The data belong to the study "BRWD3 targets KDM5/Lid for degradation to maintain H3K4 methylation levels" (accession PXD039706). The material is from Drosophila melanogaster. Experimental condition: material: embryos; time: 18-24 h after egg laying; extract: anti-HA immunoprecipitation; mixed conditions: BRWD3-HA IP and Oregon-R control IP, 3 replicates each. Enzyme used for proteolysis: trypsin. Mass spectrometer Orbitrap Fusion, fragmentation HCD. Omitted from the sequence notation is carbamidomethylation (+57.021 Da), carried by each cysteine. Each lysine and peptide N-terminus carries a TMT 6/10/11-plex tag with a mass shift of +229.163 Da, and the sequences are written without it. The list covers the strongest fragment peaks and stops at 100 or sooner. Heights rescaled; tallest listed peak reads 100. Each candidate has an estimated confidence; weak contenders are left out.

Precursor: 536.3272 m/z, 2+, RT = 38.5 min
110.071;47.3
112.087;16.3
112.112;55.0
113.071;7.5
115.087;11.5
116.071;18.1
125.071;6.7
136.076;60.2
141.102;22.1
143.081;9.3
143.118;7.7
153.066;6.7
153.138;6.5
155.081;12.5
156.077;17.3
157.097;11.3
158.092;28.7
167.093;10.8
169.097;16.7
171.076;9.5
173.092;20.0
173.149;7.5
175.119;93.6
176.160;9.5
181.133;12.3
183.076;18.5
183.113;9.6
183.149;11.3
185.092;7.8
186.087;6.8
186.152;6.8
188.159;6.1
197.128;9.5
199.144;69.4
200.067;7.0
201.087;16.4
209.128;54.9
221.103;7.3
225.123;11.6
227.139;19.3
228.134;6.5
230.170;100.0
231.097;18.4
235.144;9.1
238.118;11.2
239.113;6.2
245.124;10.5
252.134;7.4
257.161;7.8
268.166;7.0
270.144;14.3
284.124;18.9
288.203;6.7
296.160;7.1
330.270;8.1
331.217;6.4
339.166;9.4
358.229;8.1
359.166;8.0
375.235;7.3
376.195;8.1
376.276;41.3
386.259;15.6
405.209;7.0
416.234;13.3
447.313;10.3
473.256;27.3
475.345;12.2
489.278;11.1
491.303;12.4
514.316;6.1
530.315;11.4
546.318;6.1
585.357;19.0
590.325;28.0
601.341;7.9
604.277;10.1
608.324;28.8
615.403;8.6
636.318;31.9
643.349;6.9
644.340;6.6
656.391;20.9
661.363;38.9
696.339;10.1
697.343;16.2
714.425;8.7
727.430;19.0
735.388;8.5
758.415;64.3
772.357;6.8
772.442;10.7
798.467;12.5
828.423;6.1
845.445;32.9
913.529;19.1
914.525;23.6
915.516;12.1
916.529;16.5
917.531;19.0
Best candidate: QLNAAAVR
P(correct): 0.90
Other possibilities: -
Formula: C43[13C]4H83N14[15N]O13
Error: -0.1 ppm
Matched intensity: 20%
Bonds covered: 7 of 7
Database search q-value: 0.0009
Source protein: Lethal(2) giant larvae protein (l(2)gl, P08111)
Residues: 923-930
Organism: Drosophila melanogaster
Observed mass: 1070.640 Da
Marked peaks:
230.170  tag ion
175.119  y1
158.092  y1-NH3
656.391  b4
585.357  b3
727.430  b5
112.087  imm. R-NH3
798.467  b6
714.425  y7
358.229  b1
601.341  y6
257.161  y2-NH3